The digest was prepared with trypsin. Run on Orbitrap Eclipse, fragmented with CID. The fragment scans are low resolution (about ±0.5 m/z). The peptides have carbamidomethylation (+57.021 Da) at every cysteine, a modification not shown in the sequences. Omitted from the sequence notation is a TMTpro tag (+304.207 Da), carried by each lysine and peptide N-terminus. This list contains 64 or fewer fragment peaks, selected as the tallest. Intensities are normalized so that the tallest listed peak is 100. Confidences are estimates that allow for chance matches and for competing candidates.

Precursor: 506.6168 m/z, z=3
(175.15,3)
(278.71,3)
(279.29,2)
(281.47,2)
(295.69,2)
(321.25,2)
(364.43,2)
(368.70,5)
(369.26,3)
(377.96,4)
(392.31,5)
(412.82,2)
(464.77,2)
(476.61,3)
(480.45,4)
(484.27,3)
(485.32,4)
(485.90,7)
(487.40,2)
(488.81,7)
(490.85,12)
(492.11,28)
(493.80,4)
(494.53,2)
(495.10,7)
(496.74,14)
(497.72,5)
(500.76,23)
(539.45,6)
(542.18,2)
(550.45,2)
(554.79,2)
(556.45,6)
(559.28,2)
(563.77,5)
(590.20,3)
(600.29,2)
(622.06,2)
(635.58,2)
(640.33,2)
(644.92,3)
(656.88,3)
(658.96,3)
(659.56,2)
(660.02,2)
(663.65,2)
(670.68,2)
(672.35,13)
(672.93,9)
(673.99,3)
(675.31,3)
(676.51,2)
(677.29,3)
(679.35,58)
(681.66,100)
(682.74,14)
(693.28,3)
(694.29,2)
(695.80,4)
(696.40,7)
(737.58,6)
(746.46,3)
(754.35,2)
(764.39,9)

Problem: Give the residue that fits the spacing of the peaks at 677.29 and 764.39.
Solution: Observed 87.10, residue mass 87.03, matched to serine (S).

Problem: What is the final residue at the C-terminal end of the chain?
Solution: Arginine (R).

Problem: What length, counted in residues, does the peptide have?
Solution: 11 amino acid residues.

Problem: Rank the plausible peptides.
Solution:
- SPTSSPTPQRR - 99%

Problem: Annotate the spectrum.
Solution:
  175.15 y1
  377.96 y6 2+
  392.31 b1
  500.76 precursor-H2O 3+
  556.45 y4
  563.77 y10 2+
  672.35 b10 2+
  677.29 b4
  754.35 y6
  764.39 b5

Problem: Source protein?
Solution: Dynamin-1 (Dnm1, P39053), residues 774 to 784.

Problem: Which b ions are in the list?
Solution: b1, b4, b5 and b10.

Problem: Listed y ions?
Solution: y1, y4, y6 and y10.